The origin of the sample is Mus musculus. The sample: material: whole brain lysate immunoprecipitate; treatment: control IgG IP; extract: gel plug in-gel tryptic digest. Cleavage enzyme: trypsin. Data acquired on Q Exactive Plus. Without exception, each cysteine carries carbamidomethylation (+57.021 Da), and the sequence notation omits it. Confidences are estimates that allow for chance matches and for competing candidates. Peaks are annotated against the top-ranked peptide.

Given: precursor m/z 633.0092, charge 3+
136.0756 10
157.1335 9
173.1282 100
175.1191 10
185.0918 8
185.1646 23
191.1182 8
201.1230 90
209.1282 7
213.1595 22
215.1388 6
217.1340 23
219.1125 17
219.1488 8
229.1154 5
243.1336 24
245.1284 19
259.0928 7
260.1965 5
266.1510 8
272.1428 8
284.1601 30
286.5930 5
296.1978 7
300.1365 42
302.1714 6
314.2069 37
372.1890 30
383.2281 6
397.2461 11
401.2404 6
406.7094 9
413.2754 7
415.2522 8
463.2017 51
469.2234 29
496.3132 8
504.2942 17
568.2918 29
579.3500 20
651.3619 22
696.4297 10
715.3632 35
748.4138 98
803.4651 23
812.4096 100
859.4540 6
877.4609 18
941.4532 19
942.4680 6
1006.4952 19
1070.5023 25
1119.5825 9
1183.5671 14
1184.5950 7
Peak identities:
- 175.1191: y1 +R
- 469.2234: y3 +M[+15.9949]F
- 568.2918: y4 +V
- 715.3632: y5 +F
- 812.4096: y6 +P
- 406.7094: y6^2
- 941.4532: y7 +E
- 1070.5023: y8 +E
- 1183.5671: y9 +L
- 201.1230: b2 +SL
- 314.2069: b3 +I
- 413.2754: b4 +V
- 504.2942: y4-CH4SO
- 651.3619: y5-CH4SO
- 748.4138: y6-CH4SO
- 877.4609: y7-CH4SO
- 1006.4952: y8-CH4SO
- 1119.5825: y9-CH4SO
- 296.1978: b3-H2O
- 496.3132: b5-H2O
- 696.4297: b7-H2O
- 173.1282: a2
- 185.1646: IV-CO internal
- 213.1595: IV internal
- 215.1388: LE-CO internal
- 217.1340: PF-CO internal
- 243.1336: LE internal
- 245.1284: PF internal
- 259.0928: EE internal
- 284.1601: VTT-H2O internal
- 302.1714: VTT internal
- 401.2404: VTTV internal
- 415.2522: IVTT internal
Sequence: SLIVTTVLEEPFVM[+15.9949]FR, 99%
Modified residues: oxidation on M14
Formula: C88H141N19O25S
Monoisotopic mass: 1896.0067 Da
Precursor error: -0.5 ppm
Cleavages seen: 11 of 15
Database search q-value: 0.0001
Protein: Glutamate receptor ionotropic, kainate 3 (Grik3, B1AS29)